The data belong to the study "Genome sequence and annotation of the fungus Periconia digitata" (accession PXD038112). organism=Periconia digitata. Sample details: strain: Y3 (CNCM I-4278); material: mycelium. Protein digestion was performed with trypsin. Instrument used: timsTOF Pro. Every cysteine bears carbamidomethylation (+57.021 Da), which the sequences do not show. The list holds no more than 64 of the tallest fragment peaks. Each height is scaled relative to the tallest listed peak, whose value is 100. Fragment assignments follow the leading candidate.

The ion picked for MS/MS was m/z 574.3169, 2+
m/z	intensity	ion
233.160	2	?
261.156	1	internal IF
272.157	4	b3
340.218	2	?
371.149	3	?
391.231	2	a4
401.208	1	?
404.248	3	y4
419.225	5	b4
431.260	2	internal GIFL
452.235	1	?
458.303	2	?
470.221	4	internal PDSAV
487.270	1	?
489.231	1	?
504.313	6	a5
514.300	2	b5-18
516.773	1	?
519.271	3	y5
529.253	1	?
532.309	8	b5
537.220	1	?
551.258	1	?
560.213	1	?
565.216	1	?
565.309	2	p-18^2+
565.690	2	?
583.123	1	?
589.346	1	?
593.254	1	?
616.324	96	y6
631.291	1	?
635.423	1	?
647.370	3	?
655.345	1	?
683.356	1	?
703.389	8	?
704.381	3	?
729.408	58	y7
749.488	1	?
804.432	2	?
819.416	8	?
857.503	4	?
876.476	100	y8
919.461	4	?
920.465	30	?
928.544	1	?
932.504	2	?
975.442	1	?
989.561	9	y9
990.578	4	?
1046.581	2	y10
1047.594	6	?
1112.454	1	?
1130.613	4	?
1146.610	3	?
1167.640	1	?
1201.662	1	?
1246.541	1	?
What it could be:
#1 TGIFLPDSAVK [confident]
Mods: none
Bonds covered: 7 of 10
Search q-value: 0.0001
From protein: 20 kDa chaperonin, chloroplastic (PDIGIT_LOCUS1107, A0A9W4XGW3)
Position in protein: 30-40
Species: Periconia digitata
Termini: one end was not made by the enzyme